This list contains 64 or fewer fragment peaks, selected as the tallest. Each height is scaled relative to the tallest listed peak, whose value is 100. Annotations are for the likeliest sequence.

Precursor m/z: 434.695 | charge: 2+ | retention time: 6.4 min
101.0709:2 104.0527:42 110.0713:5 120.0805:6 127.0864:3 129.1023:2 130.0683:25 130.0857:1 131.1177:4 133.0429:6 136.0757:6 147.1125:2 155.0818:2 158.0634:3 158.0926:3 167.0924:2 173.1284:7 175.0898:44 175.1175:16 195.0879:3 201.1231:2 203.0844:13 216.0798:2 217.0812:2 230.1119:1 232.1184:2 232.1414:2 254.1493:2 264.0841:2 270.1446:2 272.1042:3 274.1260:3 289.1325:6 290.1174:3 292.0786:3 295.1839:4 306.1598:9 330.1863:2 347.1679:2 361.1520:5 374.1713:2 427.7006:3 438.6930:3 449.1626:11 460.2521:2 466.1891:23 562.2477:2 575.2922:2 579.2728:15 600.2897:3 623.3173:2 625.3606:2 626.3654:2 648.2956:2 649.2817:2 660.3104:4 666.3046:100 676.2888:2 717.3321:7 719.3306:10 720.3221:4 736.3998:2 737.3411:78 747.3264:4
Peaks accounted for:
ion	m/z
y1 +R	175.12
y2 +M	306.16
y3 +C(+57.02)	466.19
y4 +L	579.27
y5 +S	666.30
y6 +A	737.34
b2 +MA	203.08
b3 +S	290.12
y1-NH3	158.09
y2-NH3	289.13
y3-NH3	449.16
y4-NH3	562.25
y5-H2O	648.30
y5-NH3	649.28
y6-H2O	719.33
y6-NH3	720.32
b3-H2O	272.10
a2	175.09
int(SL-CO)	173.13
int(SL)	201.12
int(C(+57.02)M-CO)	264.08
int(C(+57.02)M)	292.08
int(SLC(+57.02))	361.15
Imm-M	104.05
Imm-C(cam)	133.04
Peptide call: MASLC(+57.02)MR
Chance of being right: 0.99
Theoretical neutral mass: 867.3765 Da; Share of listed intensity explained: 76%; Bonds covered: 6 of 6; Precursor neutral mass: 867.375 Da; Residues the ladder does not order: none

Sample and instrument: Sample details: material: cells. Digestion was done with trypsin. Instrument = Orbitrap Fusion Lumos.